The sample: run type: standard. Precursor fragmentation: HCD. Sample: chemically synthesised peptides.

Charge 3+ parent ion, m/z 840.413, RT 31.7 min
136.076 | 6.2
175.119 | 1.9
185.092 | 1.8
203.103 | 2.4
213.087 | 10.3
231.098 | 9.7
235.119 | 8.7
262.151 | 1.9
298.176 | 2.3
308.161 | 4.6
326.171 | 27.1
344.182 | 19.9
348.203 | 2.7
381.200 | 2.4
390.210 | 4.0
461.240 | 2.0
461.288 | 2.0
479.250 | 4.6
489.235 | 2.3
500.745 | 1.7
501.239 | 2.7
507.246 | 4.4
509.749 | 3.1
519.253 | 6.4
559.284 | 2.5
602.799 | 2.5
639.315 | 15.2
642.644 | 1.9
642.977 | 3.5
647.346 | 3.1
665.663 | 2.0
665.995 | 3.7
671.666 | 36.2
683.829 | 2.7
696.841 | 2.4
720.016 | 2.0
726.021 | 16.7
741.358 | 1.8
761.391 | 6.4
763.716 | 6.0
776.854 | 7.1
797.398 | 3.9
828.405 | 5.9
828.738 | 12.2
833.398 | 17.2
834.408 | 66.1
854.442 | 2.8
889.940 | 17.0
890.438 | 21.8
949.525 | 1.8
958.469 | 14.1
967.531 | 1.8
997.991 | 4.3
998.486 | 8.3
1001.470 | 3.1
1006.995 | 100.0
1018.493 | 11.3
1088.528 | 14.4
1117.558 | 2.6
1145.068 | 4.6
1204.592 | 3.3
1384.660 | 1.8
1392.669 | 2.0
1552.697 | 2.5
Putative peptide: ETIYPHLLC[Carbamidomethyl]STSVQENKEQSR
How sure: very high
Competing matches: none close
Intensity explained: 83%; Backbone bonds with an ion: 19 of 20; Observed mass: 2518.217 Da; Residues the ladder does not order: S10-T11
Explained peaks: 175.12 (y1); 262.15 (y2); 390.21 (y3); 519.25 (y4); 647.35 (y5); 761.39 (y6); 381.20 (y6^2); 890.44 (y7); 1018.49 (y8); 509.75 (y8^2); 1117.56 (y9); 559.28 (y9^2); 1204.59 (y10); 602.80 (y10^2); 1392.67 (y12); 696.84 (y12^2); 1552.70 (y13); 776.85 (y13^2); 833.40 (y14^2); 889.94 (y15^2); 958.47 (y16^2); 1007.00 (y17^2); 1088.53 (y18^2); 726.02 (y18^3); 1145.07 (y19^2); 763.72 (y19^3); 797.40 (y20^3); 231.10 (b2); 344.18 (b3); 507.25 (b4); 741.36 (b6); 854.44 (b7); 967.53 (b8); 501.24 (y4-18); 1001.47 (y8-17); 500.75 (y8-18^2); 997.99 (y17-18^2); 998.49 (y17-17^2); 213.09 (b2-18); 326.17 (b3-18); 489.24 (b4-18); 1384.66 (b12-18); 203.10 (a2); 479.25 (a4); 834.41 (prec-18^3); 235.12 (int(PH)); 348.20 (int(PHL)); 461.29 (int(PHLL)); 136.08 (Imm-Y)